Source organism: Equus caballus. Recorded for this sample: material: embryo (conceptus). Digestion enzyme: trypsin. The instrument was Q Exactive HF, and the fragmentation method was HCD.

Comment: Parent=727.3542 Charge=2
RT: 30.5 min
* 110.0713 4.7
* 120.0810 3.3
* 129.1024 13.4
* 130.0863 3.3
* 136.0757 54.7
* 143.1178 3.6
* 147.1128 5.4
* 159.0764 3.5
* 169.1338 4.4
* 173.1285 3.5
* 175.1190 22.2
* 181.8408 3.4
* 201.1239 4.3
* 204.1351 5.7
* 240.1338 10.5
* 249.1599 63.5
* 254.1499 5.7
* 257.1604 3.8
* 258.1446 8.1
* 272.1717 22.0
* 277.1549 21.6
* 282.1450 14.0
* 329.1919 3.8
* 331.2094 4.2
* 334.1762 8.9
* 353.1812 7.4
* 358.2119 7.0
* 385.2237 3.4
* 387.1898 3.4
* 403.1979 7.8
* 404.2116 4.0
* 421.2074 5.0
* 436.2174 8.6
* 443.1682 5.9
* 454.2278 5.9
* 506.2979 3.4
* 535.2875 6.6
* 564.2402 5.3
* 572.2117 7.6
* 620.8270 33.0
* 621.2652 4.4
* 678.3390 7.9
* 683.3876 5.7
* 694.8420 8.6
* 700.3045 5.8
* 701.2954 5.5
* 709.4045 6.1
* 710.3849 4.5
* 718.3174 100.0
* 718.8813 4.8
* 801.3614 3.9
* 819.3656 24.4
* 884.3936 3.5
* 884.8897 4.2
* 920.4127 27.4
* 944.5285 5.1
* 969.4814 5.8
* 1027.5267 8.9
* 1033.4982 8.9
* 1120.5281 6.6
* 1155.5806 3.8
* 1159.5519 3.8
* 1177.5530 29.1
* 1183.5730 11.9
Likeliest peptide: YLGSLTTPGC[+57.0215]QEK
Estimated confidence: firm, 99%
PTMs: carbamidomethylation on C10
Calculated mass: 1452.6919 Da
Error: +1.4 ppm
Intensity explained: 62%
Backbone bonds with an ion: 10 of 12
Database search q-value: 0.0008
From protein: Carbonic anhydrase 4 (CA4, A0A3Q2I8M1)
Residues: 237-249
Organism: Equus caballus
Precursor neutral mass: 1452.694 Da
Peak annotations: 129.1024 is y1-H2O; 130.0863 is y1-NH3; 136.0757 is imm(Y); 147.1128 is y1; 173.1285 is internal SL-CO; 201.1239 is internal SL; 249.1599 is a2; 258.1446 is y2-H2O; 277.1549 is b2; 334.1762 is b3; 387.1898 is y3-NH3; 403.1979 is b4-H2O; 404.2116 is y3; 421.2074 is b4; 443.1682 is internal PGC[+57.0215]Q; 564.2402 is y4; 572.2117 is internal PGC[+57.0215]QE; 621.2652 is y5; 700.3045 is y6-H2O; 701.2954 is y6-NH3; 718.3174 is y6; 801.3614 is y7-H2O; 819.3656 is y7; 920.4127 is y8; 1033.4982 is y9; 1120.5281 is y10; 1177.5530 is y11